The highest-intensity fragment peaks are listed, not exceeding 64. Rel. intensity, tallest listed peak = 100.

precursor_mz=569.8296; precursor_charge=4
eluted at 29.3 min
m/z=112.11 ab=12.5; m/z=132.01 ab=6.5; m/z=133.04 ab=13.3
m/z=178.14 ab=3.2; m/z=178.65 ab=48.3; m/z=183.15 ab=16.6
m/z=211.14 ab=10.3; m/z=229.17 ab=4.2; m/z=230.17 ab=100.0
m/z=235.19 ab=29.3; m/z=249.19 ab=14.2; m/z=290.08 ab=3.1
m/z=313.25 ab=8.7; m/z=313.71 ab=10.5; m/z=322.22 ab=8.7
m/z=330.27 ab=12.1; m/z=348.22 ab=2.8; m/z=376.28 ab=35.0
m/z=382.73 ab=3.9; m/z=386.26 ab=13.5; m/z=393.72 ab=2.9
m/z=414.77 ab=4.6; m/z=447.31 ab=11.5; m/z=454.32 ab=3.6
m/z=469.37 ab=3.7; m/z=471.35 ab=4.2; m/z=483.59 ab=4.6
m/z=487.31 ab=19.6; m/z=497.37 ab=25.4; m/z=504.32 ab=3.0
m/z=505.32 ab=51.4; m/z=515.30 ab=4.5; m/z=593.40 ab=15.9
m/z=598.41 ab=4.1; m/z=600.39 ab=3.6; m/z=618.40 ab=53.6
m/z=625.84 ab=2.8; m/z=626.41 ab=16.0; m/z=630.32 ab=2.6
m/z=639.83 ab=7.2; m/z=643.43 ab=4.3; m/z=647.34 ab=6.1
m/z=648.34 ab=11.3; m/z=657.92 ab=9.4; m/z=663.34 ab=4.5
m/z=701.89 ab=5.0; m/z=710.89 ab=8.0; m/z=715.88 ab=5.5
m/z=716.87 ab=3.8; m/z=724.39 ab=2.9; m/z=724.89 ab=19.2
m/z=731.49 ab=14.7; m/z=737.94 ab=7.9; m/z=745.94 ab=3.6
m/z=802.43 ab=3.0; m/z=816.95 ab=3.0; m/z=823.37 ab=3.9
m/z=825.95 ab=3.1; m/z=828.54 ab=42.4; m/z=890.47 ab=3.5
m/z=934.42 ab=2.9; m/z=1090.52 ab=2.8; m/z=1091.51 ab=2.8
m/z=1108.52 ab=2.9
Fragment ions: 376.28 (y1 +K[TMT6plex]) | 505.32 (y2 +E) | 618.40 (y3 +L) | 731.49 (y4 +L) | 828.54 (y5 +P) | 414.77 (y5²⁺) | 593.40 (y6²⁺ +K[TMT6plex]) | 657.92 (y7²⁺ +E) | 737.94 (y8²⁺ +C[Carbamidomethyl]) | 802.43 (b4) | 1091.51 (b6 +C[Carbamidomethyl]E) | 724.89 (b7²⁺ +K[TMT6plex]) | 483.59 (b7³⁺) | 487.31 (y2-H2O) | 600.39 (y3-H2O) | 715.88 (b7-H2O²⁺) | 647.34 (C[Carbamidomethyl]EK[TMT6plex] internal) | 133.04 (immonium C(cam)) | 230.17 (tag ion)
Peptide: [TMT6plex]-LK[Acetyl]EC[Carbamidomethyl]C[Carbamidomethyl]EK[TMT6plex]PLLEK[TMT6plex], probability 55%

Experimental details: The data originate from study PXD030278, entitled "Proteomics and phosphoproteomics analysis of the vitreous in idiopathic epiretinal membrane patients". This sample is of Homo sapiens origin. Sample details: material: vitreous humor. Proteins were subjected to digestion with trypsin. Data were collected with HCD fragmentation on Orbitrap Exploris 480.